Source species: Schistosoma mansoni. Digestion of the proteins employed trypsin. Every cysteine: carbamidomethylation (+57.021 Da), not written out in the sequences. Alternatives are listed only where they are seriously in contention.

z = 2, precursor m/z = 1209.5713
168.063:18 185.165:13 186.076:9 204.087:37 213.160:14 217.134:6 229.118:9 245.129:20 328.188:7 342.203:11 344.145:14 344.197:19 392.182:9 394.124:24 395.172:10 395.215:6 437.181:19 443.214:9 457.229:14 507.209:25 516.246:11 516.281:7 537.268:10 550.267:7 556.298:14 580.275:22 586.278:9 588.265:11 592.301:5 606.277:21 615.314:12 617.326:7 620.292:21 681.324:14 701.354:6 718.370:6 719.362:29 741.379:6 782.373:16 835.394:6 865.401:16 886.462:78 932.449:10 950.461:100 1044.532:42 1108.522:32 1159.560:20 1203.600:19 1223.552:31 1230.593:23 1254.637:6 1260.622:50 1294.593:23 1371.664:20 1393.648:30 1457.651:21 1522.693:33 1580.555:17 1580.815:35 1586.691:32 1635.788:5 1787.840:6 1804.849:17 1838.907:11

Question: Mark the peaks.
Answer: y5 (580.275) | y6 +T (681.324) | y7 +T (782.373) | y9 +PA (950.461) | y11 +GT (1108.522) | y12 +D (1223.552) | y13 +A (1294.593) | y14 +Y (1457.651) | y15 +E (1586.691) | b2 +VL (213.160) | b5 +YDD (606.277) | b6 +L (719.362) | y5-CH4SO (516.281) | y6-CH4SO (617.326) | y7-CH4SO (718.370) | y8-H2O (835.394) | y9-CH4SO (886.462) | y9-H2O (932.449) | y11-CH4SO (1044.532) | y12-CH4SO (1159.560) | y13-CH4SO (1230.593) | y15-CH4SO (1522.693) | y16-CH4SO (1635.788) | b5-H2O (588.265) | b6-H2O (701.354) | a2 (185.165) | int(DLI) (342.203) | int(DDL) (344.145) | int(LYD) (392.182) | int(YDD) (394.124) | int(DDLI) (457.229) | int(LYDD) (507.209)

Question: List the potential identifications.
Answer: VLYDDLIEYADGTPATTSQM(+15.99)AK
Reliability: 0.99

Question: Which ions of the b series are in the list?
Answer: b2, b5 and b6.

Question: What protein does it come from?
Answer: Cytochrome C1, putative (G4LZ24), residues 213 to 234.

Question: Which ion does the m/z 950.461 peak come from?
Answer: The ion observed at m/z 950.461 is y9. It represents the last 9 residues (PATTSQMAK), charge 1+.